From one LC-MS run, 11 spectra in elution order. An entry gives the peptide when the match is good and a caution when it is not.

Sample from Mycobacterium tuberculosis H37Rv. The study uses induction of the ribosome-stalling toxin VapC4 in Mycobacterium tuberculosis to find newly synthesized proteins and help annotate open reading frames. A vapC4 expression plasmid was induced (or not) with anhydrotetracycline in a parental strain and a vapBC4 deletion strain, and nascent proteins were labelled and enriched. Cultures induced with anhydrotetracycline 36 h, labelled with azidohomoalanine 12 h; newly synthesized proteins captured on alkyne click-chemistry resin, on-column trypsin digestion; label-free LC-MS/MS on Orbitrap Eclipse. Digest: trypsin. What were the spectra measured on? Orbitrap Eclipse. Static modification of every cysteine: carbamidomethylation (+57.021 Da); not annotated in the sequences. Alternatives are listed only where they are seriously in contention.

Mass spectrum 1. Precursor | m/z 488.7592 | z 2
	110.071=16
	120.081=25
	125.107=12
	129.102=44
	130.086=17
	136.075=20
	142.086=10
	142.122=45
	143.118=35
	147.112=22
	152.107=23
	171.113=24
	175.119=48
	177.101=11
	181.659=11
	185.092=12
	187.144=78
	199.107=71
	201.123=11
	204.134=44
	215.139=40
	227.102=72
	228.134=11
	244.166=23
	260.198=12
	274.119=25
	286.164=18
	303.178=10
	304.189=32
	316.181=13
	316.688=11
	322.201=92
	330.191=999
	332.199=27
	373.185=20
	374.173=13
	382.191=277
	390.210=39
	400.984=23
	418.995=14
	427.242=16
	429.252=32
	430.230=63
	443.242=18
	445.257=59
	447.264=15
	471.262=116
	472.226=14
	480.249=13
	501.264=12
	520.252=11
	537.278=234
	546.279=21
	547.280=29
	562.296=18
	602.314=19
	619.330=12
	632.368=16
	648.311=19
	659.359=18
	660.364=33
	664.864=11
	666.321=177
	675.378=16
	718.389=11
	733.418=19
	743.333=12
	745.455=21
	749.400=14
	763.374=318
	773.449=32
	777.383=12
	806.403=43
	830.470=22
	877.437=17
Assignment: VAGFTAPEGK
Confidence: 90%
Labelled peaks: Imm-F (120.081), y1-H2O (129.102), y1-NH3 (130.086), a2 (143.118), y1 (147.112), b2 (171.113), y2 (204.134), b3 (228.134), y4 (430.230), prec-NH3(2+) (480.249), y5 (501.264), y6 (602.314), y8 (806.403), y9 (877.437)

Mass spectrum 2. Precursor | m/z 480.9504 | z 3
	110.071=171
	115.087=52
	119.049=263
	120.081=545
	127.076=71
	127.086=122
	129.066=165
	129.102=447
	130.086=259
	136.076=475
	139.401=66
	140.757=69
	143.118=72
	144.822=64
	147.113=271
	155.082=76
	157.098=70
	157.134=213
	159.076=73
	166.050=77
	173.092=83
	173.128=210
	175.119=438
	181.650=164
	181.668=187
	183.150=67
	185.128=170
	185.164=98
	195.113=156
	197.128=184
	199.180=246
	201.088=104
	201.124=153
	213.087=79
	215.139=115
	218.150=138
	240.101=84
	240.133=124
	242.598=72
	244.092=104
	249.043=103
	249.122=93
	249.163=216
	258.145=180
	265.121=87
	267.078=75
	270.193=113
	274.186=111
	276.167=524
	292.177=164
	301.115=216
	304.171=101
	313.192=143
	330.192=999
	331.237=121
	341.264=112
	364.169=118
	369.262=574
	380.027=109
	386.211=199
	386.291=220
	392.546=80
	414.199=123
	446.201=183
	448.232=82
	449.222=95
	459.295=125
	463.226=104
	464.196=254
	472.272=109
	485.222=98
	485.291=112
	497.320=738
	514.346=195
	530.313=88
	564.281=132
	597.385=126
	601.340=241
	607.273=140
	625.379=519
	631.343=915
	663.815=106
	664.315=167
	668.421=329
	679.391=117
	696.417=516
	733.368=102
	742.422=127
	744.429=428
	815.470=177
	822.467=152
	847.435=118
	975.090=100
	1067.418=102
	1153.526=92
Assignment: RLVQQAIGDQLAK picked at isotope +1
Confidence: 99%
Labelled peaks: b2-NH3(2+) (127.086), y1-H2O (129.102), y1-NH3 (130.086), y1 (147.113), y2-NH3 (201.124), y2 (218.150), b4(2+) (249.163), b2 (270.193), internal-GDQ (301.115), b5(2+) (313.192), y3 (331.237), a3 (341.264), b3 (369.262), internal-IGDQ (414.199), y4 (459.295), y9(2+) (472.272), b4 (497.320), a5 (597.385), b5 (625.379), y6 (631.343), a6 (668.421), b6-NH3 (679.391), b6 (696.417), y7 (744.429), y8 (815.470)

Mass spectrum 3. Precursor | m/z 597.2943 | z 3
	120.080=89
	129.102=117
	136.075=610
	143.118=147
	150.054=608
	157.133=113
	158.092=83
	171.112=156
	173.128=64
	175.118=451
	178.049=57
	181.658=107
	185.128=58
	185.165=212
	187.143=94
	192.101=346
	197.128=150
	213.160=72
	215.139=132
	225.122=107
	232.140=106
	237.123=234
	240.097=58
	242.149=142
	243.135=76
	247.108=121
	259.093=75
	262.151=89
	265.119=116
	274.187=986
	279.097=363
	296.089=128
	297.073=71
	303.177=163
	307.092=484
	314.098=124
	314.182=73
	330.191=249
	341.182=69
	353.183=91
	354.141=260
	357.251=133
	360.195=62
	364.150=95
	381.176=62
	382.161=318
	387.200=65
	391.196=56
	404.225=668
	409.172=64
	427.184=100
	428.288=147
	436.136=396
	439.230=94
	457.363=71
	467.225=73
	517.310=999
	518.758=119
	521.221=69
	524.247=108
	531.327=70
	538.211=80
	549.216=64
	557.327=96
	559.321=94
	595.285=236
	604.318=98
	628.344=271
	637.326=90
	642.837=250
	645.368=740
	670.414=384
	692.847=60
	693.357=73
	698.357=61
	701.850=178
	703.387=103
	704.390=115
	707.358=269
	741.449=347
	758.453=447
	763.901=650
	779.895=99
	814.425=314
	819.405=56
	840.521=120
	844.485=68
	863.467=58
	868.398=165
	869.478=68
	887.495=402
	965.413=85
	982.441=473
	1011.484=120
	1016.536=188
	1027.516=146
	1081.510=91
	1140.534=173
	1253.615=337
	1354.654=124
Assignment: ETGVELQALRGEDESR picked at isotope +1
Confidence: 50%
Labelled peaks: y1-NH3 (158.092), y1 (175.118), y2 (262.151), y3 (391.196), y11(2+) (637.326), y12-H2O(2+) (692.847), y12(2+) (701.850), y14(2+) (779.895)

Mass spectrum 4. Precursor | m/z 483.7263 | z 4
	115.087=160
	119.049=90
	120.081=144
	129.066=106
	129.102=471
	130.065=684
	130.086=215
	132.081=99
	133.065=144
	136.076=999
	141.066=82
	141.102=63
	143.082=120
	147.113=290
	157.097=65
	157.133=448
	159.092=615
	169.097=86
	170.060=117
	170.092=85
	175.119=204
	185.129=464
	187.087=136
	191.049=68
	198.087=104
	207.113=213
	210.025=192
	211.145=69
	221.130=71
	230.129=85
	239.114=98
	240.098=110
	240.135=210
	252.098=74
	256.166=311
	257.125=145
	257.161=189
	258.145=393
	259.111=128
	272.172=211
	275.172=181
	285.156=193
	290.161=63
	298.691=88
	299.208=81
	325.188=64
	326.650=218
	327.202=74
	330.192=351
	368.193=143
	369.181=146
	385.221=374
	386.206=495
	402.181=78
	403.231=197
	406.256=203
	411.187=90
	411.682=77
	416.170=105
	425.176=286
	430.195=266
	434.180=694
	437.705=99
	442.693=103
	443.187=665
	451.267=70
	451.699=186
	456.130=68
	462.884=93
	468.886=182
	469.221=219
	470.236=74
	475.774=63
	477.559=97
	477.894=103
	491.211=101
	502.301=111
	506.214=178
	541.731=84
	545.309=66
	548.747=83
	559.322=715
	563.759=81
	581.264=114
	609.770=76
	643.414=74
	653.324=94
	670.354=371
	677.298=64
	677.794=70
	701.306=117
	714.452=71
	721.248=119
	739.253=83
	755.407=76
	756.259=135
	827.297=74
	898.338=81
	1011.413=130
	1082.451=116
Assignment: LAAAWGGSGSEAYQGVQQK with an aluminium ion in place of three protons (+23.958 Da) (unlocalised)
Confidence: 90%
Labelled peaks: y1-H2O (129.102), y1-NH3 (130.086), Imm-Y (136.076), y1 (147.113), a2 (157.133), Imm-W (159.092), b2 (185.129), b3 (256.166), y2-H2O (257.161), y2-NH3 (258.145), y2 (275.172), internal-QGV (285.156), a4 (299.208), b4 (327.202), y3-H2O (385.221), y3-NH3 (386.206), y3 (403.231), y4 (502.301), y5 (559.322), y10(2+) (581.264), y11(2+) (609.770), y6-NH3 (670.354), y14-H2O(2+) (701.306), b11 (1011.413), b12 (1082.451)

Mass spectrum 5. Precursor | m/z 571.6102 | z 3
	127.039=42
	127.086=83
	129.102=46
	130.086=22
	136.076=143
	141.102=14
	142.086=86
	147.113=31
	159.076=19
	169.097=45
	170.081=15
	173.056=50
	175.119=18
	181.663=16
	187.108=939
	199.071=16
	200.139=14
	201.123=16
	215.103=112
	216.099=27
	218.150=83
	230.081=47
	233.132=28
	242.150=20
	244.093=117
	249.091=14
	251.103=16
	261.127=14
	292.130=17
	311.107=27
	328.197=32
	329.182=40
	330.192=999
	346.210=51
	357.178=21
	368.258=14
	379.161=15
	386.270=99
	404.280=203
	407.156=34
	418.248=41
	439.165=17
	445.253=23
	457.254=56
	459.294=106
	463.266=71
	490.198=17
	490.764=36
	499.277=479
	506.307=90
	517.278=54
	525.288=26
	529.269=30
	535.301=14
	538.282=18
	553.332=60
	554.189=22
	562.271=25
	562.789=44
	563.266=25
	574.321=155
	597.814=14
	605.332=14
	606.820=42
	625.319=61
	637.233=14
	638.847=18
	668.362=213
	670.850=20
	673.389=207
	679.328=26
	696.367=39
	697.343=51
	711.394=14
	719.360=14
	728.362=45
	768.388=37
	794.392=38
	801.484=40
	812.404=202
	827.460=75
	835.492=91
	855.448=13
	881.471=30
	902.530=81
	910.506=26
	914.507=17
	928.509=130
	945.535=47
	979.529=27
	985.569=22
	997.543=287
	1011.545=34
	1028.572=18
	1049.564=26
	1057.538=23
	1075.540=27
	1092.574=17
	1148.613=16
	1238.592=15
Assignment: not identified

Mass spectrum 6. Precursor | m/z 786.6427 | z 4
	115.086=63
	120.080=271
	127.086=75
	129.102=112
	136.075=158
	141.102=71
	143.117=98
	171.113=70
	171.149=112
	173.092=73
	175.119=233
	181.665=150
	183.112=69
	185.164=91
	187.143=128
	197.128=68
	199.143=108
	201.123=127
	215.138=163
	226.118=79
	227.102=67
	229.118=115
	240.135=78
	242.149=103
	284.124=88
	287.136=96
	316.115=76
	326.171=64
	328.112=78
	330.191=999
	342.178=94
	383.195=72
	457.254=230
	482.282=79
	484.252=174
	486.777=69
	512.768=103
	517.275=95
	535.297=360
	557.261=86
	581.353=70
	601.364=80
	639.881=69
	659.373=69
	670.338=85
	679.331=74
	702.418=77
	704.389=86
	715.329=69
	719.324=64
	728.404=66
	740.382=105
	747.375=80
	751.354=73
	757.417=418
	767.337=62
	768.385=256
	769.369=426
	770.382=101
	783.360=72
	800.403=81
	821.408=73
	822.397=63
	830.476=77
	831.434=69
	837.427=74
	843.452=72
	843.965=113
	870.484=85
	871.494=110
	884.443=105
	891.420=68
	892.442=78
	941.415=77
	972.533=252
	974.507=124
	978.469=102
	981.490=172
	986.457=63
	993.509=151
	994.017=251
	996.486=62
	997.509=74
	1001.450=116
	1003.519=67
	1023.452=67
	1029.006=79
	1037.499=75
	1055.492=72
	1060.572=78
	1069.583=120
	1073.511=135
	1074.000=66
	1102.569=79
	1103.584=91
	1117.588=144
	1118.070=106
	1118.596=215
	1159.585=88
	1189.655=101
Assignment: TANMQSYLDASPVTHISADAPPFFVLHGR picked at isotope +1
Confidence: 90%
Labelled peaks: Imm-F (120.080), Imm-Y (136.075), b2 (173.092), y1 (175.119), b3 (287.136), y4 (482.282), y8(2+) (486.777), y9(2+) (535.297), y5 (581.353), y23(3+) (837.427), b8-H2O (891.420), y8 (972.533), b20(2+) (1037.499), y9 (1069.583), y21(2+) (1117.588)

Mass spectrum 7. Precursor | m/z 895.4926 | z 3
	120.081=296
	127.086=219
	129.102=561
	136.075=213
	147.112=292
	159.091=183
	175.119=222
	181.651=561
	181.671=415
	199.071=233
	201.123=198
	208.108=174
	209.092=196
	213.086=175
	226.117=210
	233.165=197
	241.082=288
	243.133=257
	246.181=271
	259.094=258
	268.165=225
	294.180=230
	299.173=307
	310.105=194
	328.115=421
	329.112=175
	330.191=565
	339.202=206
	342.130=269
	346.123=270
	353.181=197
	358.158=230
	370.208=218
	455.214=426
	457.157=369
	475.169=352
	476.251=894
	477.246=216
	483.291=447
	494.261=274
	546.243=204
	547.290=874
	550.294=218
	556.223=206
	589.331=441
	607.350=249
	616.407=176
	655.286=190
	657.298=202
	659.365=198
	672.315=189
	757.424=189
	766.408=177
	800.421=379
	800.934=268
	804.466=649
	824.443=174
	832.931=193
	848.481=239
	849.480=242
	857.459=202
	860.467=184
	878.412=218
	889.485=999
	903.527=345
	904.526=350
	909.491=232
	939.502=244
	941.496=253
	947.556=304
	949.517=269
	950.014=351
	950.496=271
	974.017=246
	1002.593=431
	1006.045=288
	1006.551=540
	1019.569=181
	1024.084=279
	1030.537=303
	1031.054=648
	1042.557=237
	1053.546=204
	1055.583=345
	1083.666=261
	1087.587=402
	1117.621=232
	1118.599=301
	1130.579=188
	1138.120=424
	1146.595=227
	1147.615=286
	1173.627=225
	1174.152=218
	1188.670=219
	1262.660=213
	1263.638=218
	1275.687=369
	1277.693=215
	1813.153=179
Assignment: QPIATILEVAEDKSADVVGMSGLLVK picked at isotope +1
Confidence: 99%
Labelled peaks: y1-H2O (129.102), y1 (147.112), b2-H2O (208.108), b2-NH3 (209.092), b2 (226.117), y2 (246.181), b3 (339.202), b5-NH3 (494.261), b6-NH3 (607.350), y6 (616.407), y8 (804.466), y16(2+) (824.443), b16-NH3(2+) (832.931), b8-H2O (848.481), b8-NH3 (849.480), prec-NH3(3+) (889.485), y9 (903.527), y9 M+1 (904.526), y18(2+) (909.491), b9-H2O (947.556), y19(2+) (974.017), y10 (1002.593), b10-NH3 (1019.569), y20(2+) (1030.537), y11 (1117.621), b11-H2O (1147.615), y12 (1188.670), b12-H2O (1262.660), b12-NH3 (1263.638), y13 (1275.687)

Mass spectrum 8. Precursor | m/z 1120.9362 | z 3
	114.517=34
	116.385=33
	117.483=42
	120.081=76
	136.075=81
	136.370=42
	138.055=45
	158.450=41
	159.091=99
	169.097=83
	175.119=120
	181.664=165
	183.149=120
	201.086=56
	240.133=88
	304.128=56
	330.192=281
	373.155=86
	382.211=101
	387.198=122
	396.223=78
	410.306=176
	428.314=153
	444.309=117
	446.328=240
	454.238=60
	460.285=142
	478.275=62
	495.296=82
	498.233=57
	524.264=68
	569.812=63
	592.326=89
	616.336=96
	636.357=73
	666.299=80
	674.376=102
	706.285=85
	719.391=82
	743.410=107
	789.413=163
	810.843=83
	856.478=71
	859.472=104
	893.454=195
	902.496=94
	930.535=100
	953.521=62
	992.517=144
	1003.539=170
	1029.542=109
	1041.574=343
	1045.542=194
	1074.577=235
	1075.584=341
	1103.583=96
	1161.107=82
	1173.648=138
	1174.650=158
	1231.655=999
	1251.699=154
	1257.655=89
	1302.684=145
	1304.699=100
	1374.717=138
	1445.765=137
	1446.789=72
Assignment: LPQGVTFIGQPLWGSIGYTLPAAVGAAVAHPDR picked at isotope +1
Confidence: 90%
Labelled peaks: Imm-F (120.081), Imm-Y (136.075), Imm-W (159.091), y1 (175.119), a2 (183.149), internal-PAA (240.133), y3 (387.198), b4 (396.223), b5-NH3 (478.275), b5 (495.296), y4 (524.264), y13(2+) (616.336), b7 (743.410), b8 (856.478), y9 (893.454), y10 (992.517), b10 (1041.574), y11-H2O (1045.542), y13 (1231.655), b12 (1251.699), y15 (1445.765)

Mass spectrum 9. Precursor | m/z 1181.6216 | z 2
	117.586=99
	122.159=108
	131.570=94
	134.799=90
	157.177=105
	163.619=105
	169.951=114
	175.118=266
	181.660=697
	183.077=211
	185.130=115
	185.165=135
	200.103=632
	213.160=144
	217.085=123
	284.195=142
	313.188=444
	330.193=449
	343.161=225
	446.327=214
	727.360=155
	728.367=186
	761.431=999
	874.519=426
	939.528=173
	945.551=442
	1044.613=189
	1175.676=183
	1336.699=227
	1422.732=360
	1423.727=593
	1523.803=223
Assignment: AQIVEADLVSCMVALPTQLFR picked at isotope +1
Confidence: 99%
Labelled peaks: y1 (175.118), b2-NH3 (183.077), internal-AL (185.130), internal-IV-CO (185.165), b2 (200.103), internal-IV (213.160), internal-VAL (284.195), b3 (313.188), b7 (727.360), b7 M+1 (728.367), y6 (761.431), y7 (874.519), b9 (939.528), y8 (945.551), y9 (1044.613), y10 (1175.676), y12 (1422.732), y12 M+1 (1423.727)

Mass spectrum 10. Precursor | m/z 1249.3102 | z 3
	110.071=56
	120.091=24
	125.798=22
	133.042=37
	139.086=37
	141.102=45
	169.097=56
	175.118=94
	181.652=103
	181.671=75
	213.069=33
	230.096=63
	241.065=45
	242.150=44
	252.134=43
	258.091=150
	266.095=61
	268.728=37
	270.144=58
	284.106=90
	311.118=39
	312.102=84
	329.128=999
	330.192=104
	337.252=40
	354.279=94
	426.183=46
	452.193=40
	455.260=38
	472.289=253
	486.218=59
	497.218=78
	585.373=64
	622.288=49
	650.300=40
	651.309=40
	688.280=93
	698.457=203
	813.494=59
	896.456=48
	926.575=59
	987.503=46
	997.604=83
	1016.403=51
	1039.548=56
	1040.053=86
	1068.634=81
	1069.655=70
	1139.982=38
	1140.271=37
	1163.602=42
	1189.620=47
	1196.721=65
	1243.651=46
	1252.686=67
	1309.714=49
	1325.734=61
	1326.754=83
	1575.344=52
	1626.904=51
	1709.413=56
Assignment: CPAPATTDSDILGALLAHGAADSTLEQAALDLLPTVR picked at isotope +1
Confidence: 90%
Labelled peaks: Imm-H (110.071), a1 (133.042), internal-PA-CO (141.102), internal-PA (169.097), y1 (175.118), a2 (230.096), internal-LGA (242.150), internal-PAT-H2O (252.134), b2 (258.091), internal-PAT (270.144), b3-H2O (311.118), b3 (329.128), b4 (426.183), y4-NH3 (455.260), y4 (472.289), internal-PATTD (486.218), b5 (497.218), y5 (585.373), y6 (698.457), y7 (813.494), y8 (926.575), y9 (997.604), b10 (1016.403), y20(2+) (1039.548), y20(2+) M+1 (1040.053), y10 (1068.634), y25-NH3(2+) (1243.651), y12 (1325.734), y15 (1626.904)

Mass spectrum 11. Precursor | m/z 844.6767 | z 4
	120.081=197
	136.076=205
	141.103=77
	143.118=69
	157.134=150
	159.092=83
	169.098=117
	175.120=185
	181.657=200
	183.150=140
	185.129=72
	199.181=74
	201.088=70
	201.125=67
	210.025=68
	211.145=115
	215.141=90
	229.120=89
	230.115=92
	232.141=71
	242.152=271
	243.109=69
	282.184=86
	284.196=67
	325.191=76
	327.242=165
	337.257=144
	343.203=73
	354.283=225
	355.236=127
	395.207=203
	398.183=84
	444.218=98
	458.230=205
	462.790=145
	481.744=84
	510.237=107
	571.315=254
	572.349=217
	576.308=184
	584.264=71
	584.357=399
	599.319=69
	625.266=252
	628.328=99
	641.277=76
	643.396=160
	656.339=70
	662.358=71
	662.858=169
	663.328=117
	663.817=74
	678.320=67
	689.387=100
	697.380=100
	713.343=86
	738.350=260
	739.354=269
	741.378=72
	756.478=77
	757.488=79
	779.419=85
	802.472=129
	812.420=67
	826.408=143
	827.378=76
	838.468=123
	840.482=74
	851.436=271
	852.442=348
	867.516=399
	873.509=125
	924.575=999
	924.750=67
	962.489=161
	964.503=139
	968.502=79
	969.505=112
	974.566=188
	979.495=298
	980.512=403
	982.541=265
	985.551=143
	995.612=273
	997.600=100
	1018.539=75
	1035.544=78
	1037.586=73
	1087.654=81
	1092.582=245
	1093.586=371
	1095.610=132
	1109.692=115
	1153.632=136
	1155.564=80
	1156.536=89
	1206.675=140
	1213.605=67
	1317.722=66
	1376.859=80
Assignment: YFNTDAESQVVAVLEALAGDGEIDPSVPVAAAR picked at isotope +1
Confidence: 60%
Labelled peaks: Imm-F (120.081), Imm-Y (136.076), y1 (175.120), y6 (584.357), y9 (867.516), y10 (982.541), y11 (1095.610), y12-H2O (1206.675)